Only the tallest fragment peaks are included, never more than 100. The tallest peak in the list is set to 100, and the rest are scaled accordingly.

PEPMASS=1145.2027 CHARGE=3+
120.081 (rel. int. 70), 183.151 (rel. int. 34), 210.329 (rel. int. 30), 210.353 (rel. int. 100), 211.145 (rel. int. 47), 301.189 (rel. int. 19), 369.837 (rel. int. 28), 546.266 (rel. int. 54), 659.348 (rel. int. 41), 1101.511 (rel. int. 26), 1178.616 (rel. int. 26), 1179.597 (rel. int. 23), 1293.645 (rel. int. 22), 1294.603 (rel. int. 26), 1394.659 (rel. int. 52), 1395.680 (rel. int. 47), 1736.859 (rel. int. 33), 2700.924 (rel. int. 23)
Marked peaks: [(546.266, "y5"), (659.348, "y6"), (1178.616, "y11"), (1293.645, "y12"), (1101.511, "b10"), (120.081, "immonium F")]
Assignment: ETGEVKDQDVFMGDFPIMTDTGTFIINGAER (60%)

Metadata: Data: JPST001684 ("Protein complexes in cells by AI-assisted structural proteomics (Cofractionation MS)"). The biological source of the sample is Bacillus subtilis subsp. subtilis str. 168. The proteins were cleaved with trypsin. Spectra from Q Exactive.